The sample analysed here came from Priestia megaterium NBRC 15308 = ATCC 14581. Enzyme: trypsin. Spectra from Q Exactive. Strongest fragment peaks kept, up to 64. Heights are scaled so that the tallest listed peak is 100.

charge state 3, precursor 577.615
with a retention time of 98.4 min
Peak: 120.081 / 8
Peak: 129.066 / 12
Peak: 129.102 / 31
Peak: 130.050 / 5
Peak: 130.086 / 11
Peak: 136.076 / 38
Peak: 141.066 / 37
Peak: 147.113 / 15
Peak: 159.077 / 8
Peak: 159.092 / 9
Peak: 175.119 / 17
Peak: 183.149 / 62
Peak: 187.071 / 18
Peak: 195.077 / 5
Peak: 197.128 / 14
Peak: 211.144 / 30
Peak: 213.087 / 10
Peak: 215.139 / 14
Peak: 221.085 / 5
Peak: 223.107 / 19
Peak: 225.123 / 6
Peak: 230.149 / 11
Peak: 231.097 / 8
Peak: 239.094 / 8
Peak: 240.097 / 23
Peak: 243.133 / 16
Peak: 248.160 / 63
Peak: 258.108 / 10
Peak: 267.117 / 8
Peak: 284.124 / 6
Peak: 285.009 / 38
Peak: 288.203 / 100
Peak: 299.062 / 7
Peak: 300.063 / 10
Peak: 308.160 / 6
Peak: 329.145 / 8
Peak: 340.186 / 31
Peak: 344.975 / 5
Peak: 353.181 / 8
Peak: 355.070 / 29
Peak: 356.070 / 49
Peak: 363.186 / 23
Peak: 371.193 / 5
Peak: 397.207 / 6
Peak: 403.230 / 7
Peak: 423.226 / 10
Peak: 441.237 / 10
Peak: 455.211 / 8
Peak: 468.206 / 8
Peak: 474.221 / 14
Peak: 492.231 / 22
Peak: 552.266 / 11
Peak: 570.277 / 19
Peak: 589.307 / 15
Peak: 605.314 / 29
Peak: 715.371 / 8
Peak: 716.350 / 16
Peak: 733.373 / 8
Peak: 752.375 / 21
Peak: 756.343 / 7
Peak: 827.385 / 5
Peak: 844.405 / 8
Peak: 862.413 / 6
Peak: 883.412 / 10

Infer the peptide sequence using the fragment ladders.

From precursor m/z 577.615 and charge 3+, the neutral mass comes to 1729.823 Da.

y-ion series, C-terminus onward, starting at 19.018 (water plus a proton):
y1 147.113: +128.095 = K
y2 248.160: +101.047 = T
y3 363.186: +115.026 = D
y4 492.231: +129.045 = E
y5 605.314: +113.083 = L/I
y6 733.373: +128.059 = Q
y7 862.413: +129.040 = E
How far from the last y ion to MH+? 868.42 = a gap, not read here

For the b series, read from the N-terminus and start from a proton (1.007):
b 187.071: +186.064 = a mass that would fit W, or A + D, or E + G
b 284.124: +97.053 = P
b 397.207: +113.083 = L/I
b 756.343: +359.136 = a gap, not read here

Between the cleavages of b 756.343 and y 862.413, by the precursor mass: 113.08 = L/I

Together the steps give {186.064}PL{359.136}LEQLEDTK, with each open stretch written as its mass. L is written for L/I.

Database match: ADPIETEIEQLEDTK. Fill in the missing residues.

AD weighs 186.064, for the gap of 186.064.
ETE weighs 359.133, for the gap of 359.136.
Total: 1729.826 Da calculated, 1729.823 Da from the precursor.

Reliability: 99%
Annotation:
147.113  y1
248.160  y2
363.186  y3
492.231  y4
605.314  y5
733.373  y6
862.413  y7
187.071  b2
284.124  b3
397.207  b4
756.343  b7
129.102  y1-H2O
130.086  y1-NH3
230.149  y2-H2O
474.221  y4-H2O
716.350  y6-NH3
844.405  y7-H2O
159.077  a2
340.186  PIE internal
353.181  IEQ-H2O internal
371.193  IEQ internal
441.237  PIET internal
455.211  DPIE internal
570.277  PIETE internal